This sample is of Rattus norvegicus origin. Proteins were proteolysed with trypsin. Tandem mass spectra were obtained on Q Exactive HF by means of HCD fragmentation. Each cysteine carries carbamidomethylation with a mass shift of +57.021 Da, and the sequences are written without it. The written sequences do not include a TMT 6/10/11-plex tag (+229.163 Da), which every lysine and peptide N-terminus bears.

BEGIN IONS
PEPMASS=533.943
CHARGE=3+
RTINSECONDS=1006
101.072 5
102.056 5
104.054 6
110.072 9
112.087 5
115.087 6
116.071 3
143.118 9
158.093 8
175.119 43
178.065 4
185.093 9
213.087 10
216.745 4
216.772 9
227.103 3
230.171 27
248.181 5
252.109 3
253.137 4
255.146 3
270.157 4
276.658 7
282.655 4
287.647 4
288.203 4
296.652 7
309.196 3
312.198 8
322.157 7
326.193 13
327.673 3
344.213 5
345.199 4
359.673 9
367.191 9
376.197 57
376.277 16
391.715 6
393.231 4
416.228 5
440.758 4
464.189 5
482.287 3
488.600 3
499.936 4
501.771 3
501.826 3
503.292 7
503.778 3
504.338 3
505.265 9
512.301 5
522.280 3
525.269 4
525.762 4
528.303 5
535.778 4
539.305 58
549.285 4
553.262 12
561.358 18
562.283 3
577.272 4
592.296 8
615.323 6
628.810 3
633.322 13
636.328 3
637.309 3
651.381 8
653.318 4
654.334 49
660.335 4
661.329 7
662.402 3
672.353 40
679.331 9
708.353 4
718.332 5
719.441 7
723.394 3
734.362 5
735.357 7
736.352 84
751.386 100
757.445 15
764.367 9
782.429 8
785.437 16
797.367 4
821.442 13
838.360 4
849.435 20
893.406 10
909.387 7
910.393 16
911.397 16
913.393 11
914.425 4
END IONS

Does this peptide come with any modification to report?
Yes, it is modified: oxidation on M1.

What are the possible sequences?
M[Oxidation]QSSGIPDGGHIR, 99%

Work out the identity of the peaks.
{"101.072": "Q immonium", "104.054": "M immonium", "110.072": "H immonium", "112.087": "R-NH3 immonium", "158.093": "y1-NH3", "175.119": "y1", "185.093": "int PD-CO", "213.087": "int PD", "230.171": "tag ion", "252.109": "int GGH", "270.157": "y5++", "288.203": "y2", "327.673": "y6++", "367.191": "y7-H2O++", "376.197": "y7++", "464.189": "int PDGGH", "482.287": "y4", "505.265": "b2", "522.280": "y5-NH3", "528.303": "b3-CH4SO", "539.305": "y5", "577.272": "int PDGGHI", "592.296": "b3", "636.328": "y6-H2O", "637.309": "y6-NH3", "654.334": "y6", "672.353": "b5-CH4SO", "679.331": "b4", "708.353": "a5", "734.362": "y7-NH3", "736.352": "b5", "751.386": "y7", "785.437": "b6-CH4SO", "821.442": "a6", "849.435": "b6"}
Apparently also in the isolation window: NMSAMER/2 at m/z 534.26, with b3 562.283, b4 633.322, b5 764.367, b6 893.406